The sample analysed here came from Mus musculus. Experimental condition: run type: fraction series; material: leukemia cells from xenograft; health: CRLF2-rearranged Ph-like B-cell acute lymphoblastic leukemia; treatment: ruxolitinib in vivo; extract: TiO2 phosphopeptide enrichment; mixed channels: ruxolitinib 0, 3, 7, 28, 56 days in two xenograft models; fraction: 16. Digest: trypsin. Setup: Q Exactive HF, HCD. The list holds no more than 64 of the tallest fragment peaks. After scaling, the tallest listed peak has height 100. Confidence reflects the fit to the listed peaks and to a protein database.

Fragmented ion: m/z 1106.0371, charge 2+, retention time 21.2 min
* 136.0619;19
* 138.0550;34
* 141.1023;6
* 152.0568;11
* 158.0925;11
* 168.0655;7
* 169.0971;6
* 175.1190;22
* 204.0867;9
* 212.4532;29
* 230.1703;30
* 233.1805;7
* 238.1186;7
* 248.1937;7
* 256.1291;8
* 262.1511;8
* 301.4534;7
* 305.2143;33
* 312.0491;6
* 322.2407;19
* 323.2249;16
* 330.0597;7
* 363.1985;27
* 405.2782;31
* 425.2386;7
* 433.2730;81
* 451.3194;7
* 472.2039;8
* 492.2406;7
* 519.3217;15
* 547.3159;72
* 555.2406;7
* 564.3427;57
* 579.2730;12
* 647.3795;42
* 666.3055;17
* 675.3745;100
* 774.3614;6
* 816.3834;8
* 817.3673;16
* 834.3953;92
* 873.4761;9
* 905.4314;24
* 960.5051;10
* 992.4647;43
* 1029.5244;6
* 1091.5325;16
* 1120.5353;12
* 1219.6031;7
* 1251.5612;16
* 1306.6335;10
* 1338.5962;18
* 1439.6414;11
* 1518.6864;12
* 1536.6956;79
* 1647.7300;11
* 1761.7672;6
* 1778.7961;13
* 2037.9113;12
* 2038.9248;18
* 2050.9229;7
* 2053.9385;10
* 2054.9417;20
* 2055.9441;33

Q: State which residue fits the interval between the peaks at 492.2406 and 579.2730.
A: It works out to 87.0324, which fits serine (S) (residue mass 87.0320).

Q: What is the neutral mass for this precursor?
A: Neutral mass = 2 × (m/z − 1.00728) = 2210.060 Da.

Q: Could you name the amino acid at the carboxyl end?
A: R = arginine.

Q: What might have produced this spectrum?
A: {"(tmtpro)-QNQPTSC(cam)VSAPASSETSR": "confident"}

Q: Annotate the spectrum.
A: b3 675.37, y8 834.40, b1 433.27, y15 1536.70, b2 547.32, y10 992.46, a3 647.38, tag ion 305.21, a1 405.28, y3 363.20, y9 905.43, y1 175.12, y13 1338.60, y6 666.31, y8-17 817.37, y11 1091.53, y12 1251.56, a2 519.32, y17 1778.80, y15-18 1518.69, b7 1120.54, y5 579.27, y16-17 1647.73, y1-17 158.09, y14 1439.64, b6 960.51, b9 1306.63, b5 873.48, internal SAP 256.13, internal PASSE 472.20, y8-18 816.38, y2 262.15, internal SAP-18 238.12, y4 492.24, b8 1219.60, internal AP 169.10, y17-17 1761.77, internal AP-28 141.10

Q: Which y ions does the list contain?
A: y1, y2, y3, y4, y5, y6, y8, y9, y10, y11, y12, y13, y14, y15 and y17.

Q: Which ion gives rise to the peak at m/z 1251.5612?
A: At m/z 1251.5612: y12, corresponding to the last 12 residues (CVSAPASSETSR), charge 1+.

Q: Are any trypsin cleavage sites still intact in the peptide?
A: No.